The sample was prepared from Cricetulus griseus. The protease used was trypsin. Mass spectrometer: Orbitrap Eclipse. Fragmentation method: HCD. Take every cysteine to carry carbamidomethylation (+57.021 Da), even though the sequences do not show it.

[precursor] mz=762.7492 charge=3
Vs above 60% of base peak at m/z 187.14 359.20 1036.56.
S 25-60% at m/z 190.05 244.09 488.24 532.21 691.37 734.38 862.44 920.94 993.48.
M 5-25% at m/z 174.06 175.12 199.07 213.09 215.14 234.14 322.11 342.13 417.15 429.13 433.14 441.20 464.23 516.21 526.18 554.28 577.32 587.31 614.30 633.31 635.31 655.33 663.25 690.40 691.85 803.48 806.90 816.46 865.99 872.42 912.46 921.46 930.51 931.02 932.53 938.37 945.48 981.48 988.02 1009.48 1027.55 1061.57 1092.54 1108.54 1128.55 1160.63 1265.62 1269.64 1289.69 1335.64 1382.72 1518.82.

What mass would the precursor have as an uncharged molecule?
2285.226 Da, which is the difference m/z − 1.00728 multiplied by 3.

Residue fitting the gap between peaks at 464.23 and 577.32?
The gap comes to 113.09. The residue that fits is leucine or isoleucine (L/I), residue mass 113.08.

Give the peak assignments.
187.14: a2
215.14: b2
234.14: y2
342.13: internal PDE
441.20: internal PDEV
464.23: y4
554.28: internal PDEVL
577.32: y5
655.33: b6
690.40: y6
691.37: y18 3+
803.48: y7
816.46: y14 2+
865.99: y15 2+
930.51: y16 2+
932.53: y8
988.02: y17 2+
1027.55: y18-H2O 2+
1036.56: y18 2+
1061.57: y9
1160.63: y10
1289.69: y11
1518.82: y13

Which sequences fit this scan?
  TLPDEVLTKEVEELILTESK	99%